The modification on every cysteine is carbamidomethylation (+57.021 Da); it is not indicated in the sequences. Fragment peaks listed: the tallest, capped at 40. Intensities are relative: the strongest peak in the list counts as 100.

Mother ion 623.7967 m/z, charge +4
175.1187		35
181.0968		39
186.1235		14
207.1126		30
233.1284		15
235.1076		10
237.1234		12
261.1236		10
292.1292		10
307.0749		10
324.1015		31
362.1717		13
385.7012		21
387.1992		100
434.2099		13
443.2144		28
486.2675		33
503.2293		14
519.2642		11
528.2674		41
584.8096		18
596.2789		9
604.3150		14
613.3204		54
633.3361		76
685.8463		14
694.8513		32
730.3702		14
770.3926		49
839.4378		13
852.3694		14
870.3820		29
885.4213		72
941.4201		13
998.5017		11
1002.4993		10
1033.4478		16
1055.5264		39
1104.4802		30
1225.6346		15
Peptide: YCGKPYTYAYGLGLN[Deamidated]HFVPDR - 99%
Modifications: deamidation on N15
Molecular formula: C116H162N28O32S
Monoisotopic mass: 2491.1631 Da
Error: -2.2 ppm
Share of listed intensity explained: 88%
Observed mass: 2491.158 Da
Identified fragments:
387.1992,y3
633.3361,y5
885.4213,y7
613.3204,y11^2
770.3926,y6
528.2674,y9^2
1055.5264,y9
175.1187,y1
486.2675,y4
694.8513,y12^2
324.1015,b2
1104.4802,b9
207.1126,YA-CO internal
870.3820,b7
443.2144,y7^2
385.7012,y6^2
584.8096,y10^2
1033.4478,b8
1225.6346,y11
233.1284,PY-CO internal
730.3702,y13^2
852.3694,b7-H2O
685.8463,y12-H2O^2
604.3150,y11-H2O^2
186.1235,GK internal
434.2099,y7-H2O^2
362.1717,PYT internal
519.2642,y9-H2O^2
998.5017,y8
261.1236,PY internal
235.1076,YA internal
292.1292,AYG internal

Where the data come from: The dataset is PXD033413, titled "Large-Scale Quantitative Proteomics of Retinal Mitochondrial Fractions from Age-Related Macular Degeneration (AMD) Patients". Organism: Homo sapiens. Experimental condition: material: retinal pigment epithelium, organelle-enriched fraction; clinical group: early AMD (Minnesota Grading System stage 2). The sample was digested using trypsin. Run on Orbitrap Fusion Lumos.